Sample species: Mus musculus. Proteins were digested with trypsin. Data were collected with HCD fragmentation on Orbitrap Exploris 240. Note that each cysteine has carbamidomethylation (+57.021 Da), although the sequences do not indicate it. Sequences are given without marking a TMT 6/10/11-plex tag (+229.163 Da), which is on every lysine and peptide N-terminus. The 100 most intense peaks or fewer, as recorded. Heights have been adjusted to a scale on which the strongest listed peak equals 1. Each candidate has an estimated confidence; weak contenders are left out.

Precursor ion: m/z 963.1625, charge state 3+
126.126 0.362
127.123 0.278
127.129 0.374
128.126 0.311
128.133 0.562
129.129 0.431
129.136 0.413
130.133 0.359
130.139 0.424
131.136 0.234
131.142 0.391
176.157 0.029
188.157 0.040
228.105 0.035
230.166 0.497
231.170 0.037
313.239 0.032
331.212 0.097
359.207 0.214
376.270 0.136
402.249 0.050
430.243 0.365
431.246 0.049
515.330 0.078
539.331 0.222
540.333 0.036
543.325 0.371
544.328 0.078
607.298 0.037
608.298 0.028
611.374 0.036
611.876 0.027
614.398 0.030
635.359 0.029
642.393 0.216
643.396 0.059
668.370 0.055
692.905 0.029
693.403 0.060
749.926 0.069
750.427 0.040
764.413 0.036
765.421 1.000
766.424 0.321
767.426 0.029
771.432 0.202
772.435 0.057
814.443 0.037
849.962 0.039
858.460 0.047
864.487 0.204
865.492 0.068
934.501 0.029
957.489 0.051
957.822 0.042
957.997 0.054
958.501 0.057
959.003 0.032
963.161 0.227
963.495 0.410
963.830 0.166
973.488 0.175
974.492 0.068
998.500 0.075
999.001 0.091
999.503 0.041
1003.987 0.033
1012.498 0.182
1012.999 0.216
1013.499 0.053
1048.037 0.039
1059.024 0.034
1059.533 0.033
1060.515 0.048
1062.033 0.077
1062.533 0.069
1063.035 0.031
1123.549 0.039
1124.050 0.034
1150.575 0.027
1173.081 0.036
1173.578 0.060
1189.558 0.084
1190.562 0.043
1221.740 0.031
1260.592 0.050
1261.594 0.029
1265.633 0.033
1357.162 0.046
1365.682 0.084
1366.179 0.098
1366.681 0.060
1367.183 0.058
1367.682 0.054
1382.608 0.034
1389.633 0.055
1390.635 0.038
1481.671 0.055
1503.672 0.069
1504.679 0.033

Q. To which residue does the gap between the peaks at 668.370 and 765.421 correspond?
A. A gap of 97.051 fits proline (P), residue mass 97.053.

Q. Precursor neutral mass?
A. Applying (m/z − 1.00728) × 3 yields 2886.466 Da.

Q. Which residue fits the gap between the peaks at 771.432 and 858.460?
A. Observed difference: 87.028. Matching residue: serine (S). Residue mass: 87.032.

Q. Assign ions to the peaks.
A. 376.27 [y_1], 539.33 [y_2], 668.37 [y_3], 765.42 [y_4], 864.49 [y_5], 1221.74 [y_6], 611.37 [y_6(2+)], 692.91 [y_7(2+)], 749.93 [y_8(2+)], 814.44 [y_9(2+)], 849.96 [y_10(2+)], 1059.02 [y_14(2+)], 1123.55 [y_15(2+)], 1173.08 [y_16(2+)], 359.21 [b_1], 430.24 [b_2], 543.33 [b_3], 642.39 [b_4], 771.43 [b_5], 858.46 [b_6], 973.49 [b_7], 1060.52 [b_8], 1189.56 [b_9], 1260.59 [b_10], 1389.63 [b_11], 1503.67 [b_12], 1012.50 [b_14(2+)], 1062.03 [b_15(2+)], 1003.99 [b_14-17(2+)], 331.21 [a_1], 402.25 [a_2], 515.33 [a_3], 614.40 [a_4], 957.49 [p-17(3+)], 963.16 [p(3+)], 635.36 [NYK internal], 230.17 [tag ion], 126.13 [tag reporter], 127.12 [tag reporter], 127.13 [tag reporter], 128.13 [tag reporter], 128.13 [tag reporter], 129.13 [tag reporter], 129.14 [tag reporter], 130.13 [tag reporter], 130.14 [tag reporter], 131.14 [tag reporter], 131.14 [tag reporter], 231.17 [tag ion isotope], 431.25 [b_2 isotope], 540.33 [y_2 isotope], 544.33 [b_3 isotope], 611.88 [y_6(2+) isotope], 643.40 [b_4 isotope], 750.43 [y_8(2+) isotope], 766.42 [y_4 isotope], 767.43 [y_4 2nd isotope], 772.44 [b_5 isotope], 865.49 [y_5 isotope], 957.82 [p-17(3+) isotope], 963.50 [p(3+) isotope], 963.83 [p(3+) 2nd isotope], 974.49 [b_7 isotope], 1013.00 [b_14(2+) isotope], 1013.50 [b_14(2+) 2nd isotope], 1059.53 [y_14(2+) isotope], 1062.53 [b_15(2+) isotope], 1063.04 [b_15(2+) 2nd isotope], 1124.05 [y_15(2+) isotope], 1173.58 [y_16(2+) isotope], 1190.56 [b_9 isotope], 1261.59 [b_10 isotope], 1390.64 [b_11 isotope], 1504.68 [b_12 isotope]

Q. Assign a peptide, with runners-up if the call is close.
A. EAIVESDSEAENYKVPEYK
Estimated probability: 99%
Other possibilities: n/a

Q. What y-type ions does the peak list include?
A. y1, y2, y3, y4, y5, y6, y7, y8, y9, y10, y14, y15 and y16.

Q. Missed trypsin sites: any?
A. Yes, 1; the enzyme did not cut after K14.

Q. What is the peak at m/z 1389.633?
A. m/z 1389.633 is b_11: the first 11 residues (EAIVESDSEAE), charge 1+.

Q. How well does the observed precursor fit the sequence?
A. m/z calculated: 963.1775. Resulting error: -15.6 ppm.